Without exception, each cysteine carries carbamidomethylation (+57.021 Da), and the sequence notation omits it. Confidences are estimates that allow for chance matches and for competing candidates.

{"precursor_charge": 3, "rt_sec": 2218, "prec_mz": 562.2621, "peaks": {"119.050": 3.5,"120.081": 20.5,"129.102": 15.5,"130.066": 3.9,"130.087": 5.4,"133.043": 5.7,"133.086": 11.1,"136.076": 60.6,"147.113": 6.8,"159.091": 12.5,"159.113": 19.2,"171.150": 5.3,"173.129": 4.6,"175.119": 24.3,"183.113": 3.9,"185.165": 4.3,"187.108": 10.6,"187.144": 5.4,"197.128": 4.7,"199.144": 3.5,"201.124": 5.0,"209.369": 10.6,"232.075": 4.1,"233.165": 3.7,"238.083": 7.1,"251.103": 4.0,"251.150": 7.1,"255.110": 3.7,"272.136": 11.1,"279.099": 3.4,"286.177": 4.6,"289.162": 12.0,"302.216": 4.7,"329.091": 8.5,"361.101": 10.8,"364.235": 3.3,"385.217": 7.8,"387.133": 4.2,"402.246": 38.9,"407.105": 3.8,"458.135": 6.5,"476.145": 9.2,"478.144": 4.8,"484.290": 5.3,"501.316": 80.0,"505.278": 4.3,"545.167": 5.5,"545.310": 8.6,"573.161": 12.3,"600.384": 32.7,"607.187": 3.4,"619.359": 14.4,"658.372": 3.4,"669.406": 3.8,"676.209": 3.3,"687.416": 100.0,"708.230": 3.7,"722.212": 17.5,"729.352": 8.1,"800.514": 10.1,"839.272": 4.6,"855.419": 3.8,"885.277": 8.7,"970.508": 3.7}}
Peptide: [Formyl]-MSCAEDYLSVVLNR, 60%; else MS[Formyl]CAEDYLSVVLNR, 30%
The doubt is over which residue is modified.
Measured neutral mass: 1683.764 Da
Assigned peaks for the first candidate:
133.043,imm. C(cam)
136.076,imm. Y
159.113,internal SV-CO
171.150,internal VV-CO
173.129,internal LS-CO
175.119,y1
183.113,internal LS-H2O
187.108,internal SV
199.144,internal VV
201.124,internal LS
232.075,internal CA
251.103,internal DY-CO
272.136,y2-NH3
279.099,internal DY
286.177,internal SVV
289.162,y2
385.217,y3-NH3
402.246,y3
407.105,b3
476.145,internal CAED
478.144,b4
484.290,y4-NH3
501.316,y4
600.384,y5
607.187,b5
669.406,y6-H2O
687.416,y6
722.212,b6
885.277,b7

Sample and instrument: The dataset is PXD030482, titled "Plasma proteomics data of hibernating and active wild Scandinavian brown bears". Organism: Ursus arctos arctos. Sample details: material: blood plasma (EDTA); extract: 50K MWCO filter permeate. Enzyme used for proteolysis: trypsin. Fragmentation: HCD; instrument: Q Exactive HF.